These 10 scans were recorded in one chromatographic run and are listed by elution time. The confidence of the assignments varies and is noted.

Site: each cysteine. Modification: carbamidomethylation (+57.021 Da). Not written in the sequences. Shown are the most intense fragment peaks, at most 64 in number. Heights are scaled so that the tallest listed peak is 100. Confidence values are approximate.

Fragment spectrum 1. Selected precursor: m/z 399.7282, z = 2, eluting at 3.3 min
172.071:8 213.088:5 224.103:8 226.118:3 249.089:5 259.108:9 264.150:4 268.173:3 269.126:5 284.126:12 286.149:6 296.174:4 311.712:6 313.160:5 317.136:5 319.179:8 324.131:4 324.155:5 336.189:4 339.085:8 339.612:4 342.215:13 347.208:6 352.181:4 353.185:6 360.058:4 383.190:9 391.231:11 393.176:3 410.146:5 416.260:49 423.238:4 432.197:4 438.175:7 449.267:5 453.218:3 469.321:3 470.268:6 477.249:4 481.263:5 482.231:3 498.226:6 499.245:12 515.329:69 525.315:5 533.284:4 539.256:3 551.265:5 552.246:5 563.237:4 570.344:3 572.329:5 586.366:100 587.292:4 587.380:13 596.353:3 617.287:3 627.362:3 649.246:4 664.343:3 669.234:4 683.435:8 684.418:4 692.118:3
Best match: GEPVAIGR (55%)
Peak annotations: 416.260 y(4)+, 515.329 y(5)+, 284.126 b(3)+, 383.190 b(4)+

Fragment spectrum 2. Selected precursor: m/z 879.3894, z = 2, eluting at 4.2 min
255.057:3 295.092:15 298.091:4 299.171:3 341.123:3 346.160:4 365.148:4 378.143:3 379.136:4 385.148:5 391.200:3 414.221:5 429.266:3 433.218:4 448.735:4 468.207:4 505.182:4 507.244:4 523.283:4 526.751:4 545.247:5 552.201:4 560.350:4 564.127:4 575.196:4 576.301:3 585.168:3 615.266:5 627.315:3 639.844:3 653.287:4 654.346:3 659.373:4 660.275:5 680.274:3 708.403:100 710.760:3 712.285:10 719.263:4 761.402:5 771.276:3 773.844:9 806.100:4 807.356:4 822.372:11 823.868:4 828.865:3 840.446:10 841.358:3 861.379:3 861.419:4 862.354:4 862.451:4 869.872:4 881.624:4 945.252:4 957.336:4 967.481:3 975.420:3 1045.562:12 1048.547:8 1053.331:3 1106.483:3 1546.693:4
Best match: NPPASANMDAADVNADGK (60%)
Peak annotations: 1106.483 y(11)+, 1546.693 y(16)+, 773.844 y(16)++, 822.372 y(17)++

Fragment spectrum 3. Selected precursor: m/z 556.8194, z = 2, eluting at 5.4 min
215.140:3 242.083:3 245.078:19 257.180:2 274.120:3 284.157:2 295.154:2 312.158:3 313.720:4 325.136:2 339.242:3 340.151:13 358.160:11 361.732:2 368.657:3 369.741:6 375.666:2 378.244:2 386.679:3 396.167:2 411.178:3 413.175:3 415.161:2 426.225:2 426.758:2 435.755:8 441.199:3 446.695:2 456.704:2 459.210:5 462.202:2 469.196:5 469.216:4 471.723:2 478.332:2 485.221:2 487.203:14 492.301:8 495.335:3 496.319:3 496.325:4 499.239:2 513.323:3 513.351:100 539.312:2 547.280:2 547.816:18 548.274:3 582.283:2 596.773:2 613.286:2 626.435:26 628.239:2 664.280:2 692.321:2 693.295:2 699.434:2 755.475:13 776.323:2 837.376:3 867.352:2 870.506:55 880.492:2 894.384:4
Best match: EIDELPLKR (99%)
Calculated mass: 1111.6237 Da
Error: +0.5 ppm
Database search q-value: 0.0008
Peak annotations: 513.351 y(4)+, 257.180 y(4)++, 626.435 y(5)+, 313.720 y(5)++, 755.475 y(6)+, 378.244 y(6)++, 870.506 y(7)+, 435.755 y(7)++, 492.301 y(8)++, 358.160 b(3)+, 487.203 b(4)+, 496.325 y(4)-NH3+, 340.151 b(3)-H2O+, 469.196 b(4)-H2O+, 582.283 b(5)-H2O+, 215.140 a(2)+, 459.210 a(4)+, 547.816 precursor-H2O++, 245.078 int(DE)

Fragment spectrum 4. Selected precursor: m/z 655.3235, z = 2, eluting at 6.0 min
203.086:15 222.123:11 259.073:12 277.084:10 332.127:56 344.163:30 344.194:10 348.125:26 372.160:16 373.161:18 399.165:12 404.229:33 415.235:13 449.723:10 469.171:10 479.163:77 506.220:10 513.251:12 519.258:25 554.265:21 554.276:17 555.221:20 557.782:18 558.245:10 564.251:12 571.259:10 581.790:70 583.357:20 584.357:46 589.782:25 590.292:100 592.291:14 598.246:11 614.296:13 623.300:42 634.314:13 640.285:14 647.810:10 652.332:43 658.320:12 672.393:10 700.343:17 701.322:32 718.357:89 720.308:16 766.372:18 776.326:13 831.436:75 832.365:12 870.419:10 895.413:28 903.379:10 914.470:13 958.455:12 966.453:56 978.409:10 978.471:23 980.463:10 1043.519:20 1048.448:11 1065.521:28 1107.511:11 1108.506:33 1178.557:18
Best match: FPVAENPSSSFK (99%)
Calculated mass: 1308.6350 Da
Error: -2.0 ppm
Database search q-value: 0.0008
Peak annotations: 652.332 y(6)+, 766.372 y(7)+, 895.413 y(8)+, 966.453 y(9)+, 1065.521 y(10)+, 581.790 y(11)++, 344.194 b(3)+, 415.235 b(4)+, 658.320 b(6)+, 634.314 y(6)-H2O+

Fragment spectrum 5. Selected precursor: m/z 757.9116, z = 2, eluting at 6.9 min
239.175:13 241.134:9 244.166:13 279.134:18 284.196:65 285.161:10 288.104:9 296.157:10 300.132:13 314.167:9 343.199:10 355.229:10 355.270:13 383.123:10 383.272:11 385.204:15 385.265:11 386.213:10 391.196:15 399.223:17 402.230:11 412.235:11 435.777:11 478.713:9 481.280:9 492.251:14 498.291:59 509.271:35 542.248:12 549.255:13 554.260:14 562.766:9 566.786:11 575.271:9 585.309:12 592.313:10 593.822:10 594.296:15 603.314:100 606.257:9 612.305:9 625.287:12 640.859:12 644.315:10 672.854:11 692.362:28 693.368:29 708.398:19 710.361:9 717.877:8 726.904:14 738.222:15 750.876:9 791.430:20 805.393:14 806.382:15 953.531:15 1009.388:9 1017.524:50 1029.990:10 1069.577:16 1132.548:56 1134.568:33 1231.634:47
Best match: VAIVDPEVTVTM(+15.99)PK (99%)
Calculated mass: 1513.8062 Da
Error: +1.6 ppm
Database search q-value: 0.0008
Peak annotations: 244.166 y(2)+, 391.196 y(3)+, 492.251 y(4)+, 692.362 y(6)+, 791.430 y(7)+, 1017.524 y(9)+, 509.271 y(9)++, 1132.548 y(10)+, 566.786 y(10)++, 1231.634 y(11)+, 672.854 y(12)++, 284.196 b(3)+, 383.272 b(4)+, 498.291 b(5)+, 953.531 y(9)-CH4SO+, 640.859 y(12)-CH4SO++, 355.270 a(4)+, 399.223 int(AIVD)

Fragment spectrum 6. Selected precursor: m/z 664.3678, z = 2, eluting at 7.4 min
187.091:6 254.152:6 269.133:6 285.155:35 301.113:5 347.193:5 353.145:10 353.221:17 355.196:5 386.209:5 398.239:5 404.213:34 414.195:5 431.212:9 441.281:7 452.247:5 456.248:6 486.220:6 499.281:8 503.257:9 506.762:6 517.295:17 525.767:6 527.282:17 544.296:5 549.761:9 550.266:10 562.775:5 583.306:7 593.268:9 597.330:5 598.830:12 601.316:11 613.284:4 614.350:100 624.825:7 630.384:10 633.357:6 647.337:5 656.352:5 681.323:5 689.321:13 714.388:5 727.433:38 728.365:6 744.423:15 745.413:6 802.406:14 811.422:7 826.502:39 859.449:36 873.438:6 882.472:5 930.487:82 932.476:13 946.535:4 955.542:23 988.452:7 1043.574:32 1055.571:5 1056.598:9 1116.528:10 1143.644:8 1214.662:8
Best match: ANVIADNLIAEGK (99%)
Calculated mass: 1326.7143 Da
Error: +5.1 ppm
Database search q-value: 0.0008
Peak annotations: 404.213 y(4)+, 517.295 y(5)+, 630.384 y(6)+, 744.423 y(7)+, 859.449 y(8)+, 930.487 y(9)+, 1043.574 y(10)+, 285.155 b(3)+, 398.239 b(4)+, 811.422 b(8)+, 499.281 y(5)-H2O+, 452.247 b(5)-NH3+, 681.323 b(7)-NH3+, 301.113 int(ADN), 414.195 int(IADN)
Looks chimeric with: NVQDAIADAEQR [z=2] - 503.257 y(4)+, 689.321 y(6)+, 802.406 y(7)+, 873.438 y(8)+, 1116.528 y(10)+

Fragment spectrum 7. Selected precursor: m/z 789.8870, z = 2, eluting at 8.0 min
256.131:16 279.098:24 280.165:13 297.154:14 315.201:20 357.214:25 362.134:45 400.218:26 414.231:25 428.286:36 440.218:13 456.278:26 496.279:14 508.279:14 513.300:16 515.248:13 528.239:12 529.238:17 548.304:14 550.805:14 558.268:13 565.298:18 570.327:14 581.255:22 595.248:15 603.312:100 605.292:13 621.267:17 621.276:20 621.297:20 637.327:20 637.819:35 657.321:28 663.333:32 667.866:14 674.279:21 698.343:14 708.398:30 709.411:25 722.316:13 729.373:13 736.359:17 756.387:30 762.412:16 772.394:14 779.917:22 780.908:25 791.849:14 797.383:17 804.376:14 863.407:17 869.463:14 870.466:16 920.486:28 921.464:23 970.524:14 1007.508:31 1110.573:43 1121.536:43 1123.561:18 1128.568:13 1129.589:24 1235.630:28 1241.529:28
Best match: unidentified

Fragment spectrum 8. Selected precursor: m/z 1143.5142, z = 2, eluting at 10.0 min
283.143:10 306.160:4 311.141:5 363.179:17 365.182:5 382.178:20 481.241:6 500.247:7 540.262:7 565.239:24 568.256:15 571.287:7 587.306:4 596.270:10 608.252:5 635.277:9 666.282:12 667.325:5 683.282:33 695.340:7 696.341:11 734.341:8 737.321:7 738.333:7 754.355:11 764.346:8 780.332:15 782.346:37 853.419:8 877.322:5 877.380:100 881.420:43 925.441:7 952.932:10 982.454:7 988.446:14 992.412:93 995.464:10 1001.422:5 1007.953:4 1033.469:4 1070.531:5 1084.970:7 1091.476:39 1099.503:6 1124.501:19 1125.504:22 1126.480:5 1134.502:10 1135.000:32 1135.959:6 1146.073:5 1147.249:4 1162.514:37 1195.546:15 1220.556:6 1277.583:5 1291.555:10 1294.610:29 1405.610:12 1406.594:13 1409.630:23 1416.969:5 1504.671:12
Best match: FYAWDVVNEAVDPNTSDGMR (99%)
Calculated mass: 2285.0059 Da
Error: +3.5 ppm
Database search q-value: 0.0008
Peak annotations: 306.160 y(2)+, 363.179 y(3)+, 565.239 y(5)+, 666.282 y(6)+, 780.332 y(7)+, 877.380 y(8)+, 992.412 y(9)+, 1091.476 y(10)+, 1162.514 y(11)+, 1291.555 y(12)+, 1405.610 y(13)+, 1504.671 y(14)+, 952.932 y(17)++, 988.446 y(18)++, 311.141 b(2)+, 382.178 b(3)+, 568.256 b(4)+, 683.282 b(5)+, 782.346 b(6)+, 881.420 b(7)+, 995.464 b(8)+, 1124.501 b(9)+, 1195.546 b(10)+, 1294.610 b(11)+, 1409.630 b(12)+, 764.346 b(6)-H2O+, 1277.583 b(11)-NH3+, 283.143 a(2)+, 540.262 a(4)+, 754.355 a(6)+, 853.419 a(7)+, 1134.502 precursor-H2O++, 1135.000 precursor-NH3++, 500.247 int(WDVV), 1125.504 b(9)+ iso1

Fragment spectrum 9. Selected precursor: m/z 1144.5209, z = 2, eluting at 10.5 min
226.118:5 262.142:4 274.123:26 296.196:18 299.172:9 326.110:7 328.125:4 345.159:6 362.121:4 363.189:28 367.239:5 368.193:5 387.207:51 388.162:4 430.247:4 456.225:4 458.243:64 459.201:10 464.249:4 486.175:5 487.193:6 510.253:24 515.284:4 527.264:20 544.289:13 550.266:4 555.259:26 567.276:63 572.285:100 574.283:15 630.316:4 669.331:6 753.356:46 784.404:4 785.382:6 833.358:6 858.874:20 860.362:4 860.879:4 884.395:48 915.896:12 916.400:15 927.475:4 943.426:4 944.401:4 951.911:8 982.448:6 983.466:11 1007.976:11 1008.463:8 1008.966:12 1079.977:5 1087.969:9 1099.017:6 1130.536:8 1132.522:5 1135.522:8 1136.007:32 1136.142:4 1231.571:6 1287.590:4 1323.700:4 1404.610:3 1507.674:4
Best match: ICLANPNCNTFVMWGFTDK (99%)
Calculated mass: 2287.0224 Da
Error: +2.1 ppm
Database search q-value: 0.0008
Peak annotations: 262.142 y(2)+, 363.189 y(3)+, 510.253 y(4)+, 567.276 y(5)+, 753.356 y(6)+, 884.395 y(7)+, 983.466 y(8)+, 1130.536 y(9)+, 1231.571 y(10)+, 858.874 y(14)++, 915.896 y(15)++, 1007.976 y(17)++, 1087.969 y(18)++, 274.123 b(2)+, 387.207 b(3)+, 458.243 b(4)+, 572.285 b(5)+, 669.331 b(6)+, 943.426 b(8)+, 555.259 b(5)-NH3+, 430.247 a(4)+, 544.289 a(5)+, 1135.522 precursor-H2O++, 1136.007 precursor-NH3++, 299.172 int(LAN), 345.159 int(CLA), 459.201 int(CLAN), 486.175 int(NPNC), 916.400 y(15)++ iso1

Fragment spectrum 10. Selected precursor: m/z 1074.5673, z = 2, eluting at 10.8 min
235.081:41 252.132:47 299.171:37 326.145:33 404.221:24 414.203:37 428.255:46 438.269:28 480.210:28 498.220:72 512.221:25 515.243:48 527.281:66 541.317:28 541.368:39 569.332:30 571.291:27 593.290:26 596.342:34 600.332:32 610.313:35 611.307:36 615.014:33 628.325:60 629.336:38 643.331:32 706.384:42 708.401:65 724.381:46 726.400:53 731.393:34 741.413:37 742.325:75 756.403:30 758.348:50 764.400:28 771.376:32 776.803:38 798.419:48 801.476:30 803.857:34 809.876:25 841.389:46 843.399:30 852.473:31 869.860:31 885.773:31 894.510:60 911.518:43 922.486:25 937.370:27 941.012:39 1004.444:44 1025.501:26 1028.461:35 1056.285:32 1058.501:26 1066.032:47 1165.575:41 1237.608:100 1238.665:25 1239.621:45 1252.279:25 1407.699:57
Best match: LDNLATLGIPIWVTEYDSK (90%)
Calculated mass: 2147.1150 Da
Error: +2.3 ppm
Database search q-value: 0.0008
Peak annotations: 742.325 y(6)+, 841.389 y(7)+, 1237.608 y(10)+, 1407.699 y(12)+, 527.281 b(5)+, 628.325 b(6)+, 741.413 b(7)+, 911.518 b(9)+, 610.313 b(6)-H2O+, 611.307 b(6)-NH3+, 724.381 b(7)-NH3+, 600.332 a(6)+, 299.171 int(NLA)

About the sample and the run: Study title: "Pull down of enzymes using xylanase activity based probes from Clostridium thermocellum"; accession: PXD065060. The specimen is from Acetivibrio thermocellus DSM 2360. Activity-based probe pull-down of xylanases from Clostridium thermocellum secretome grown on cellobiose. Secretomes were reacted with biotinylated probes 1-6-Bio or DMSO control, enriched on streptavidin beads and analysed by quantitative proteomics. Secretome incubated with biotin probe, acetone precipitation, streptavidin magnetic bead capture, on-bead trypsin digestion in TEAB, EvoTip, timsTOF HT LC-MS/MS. Cleavage enzyme: trypsin. The experiment used timsTOF HT as its mass spectrometer.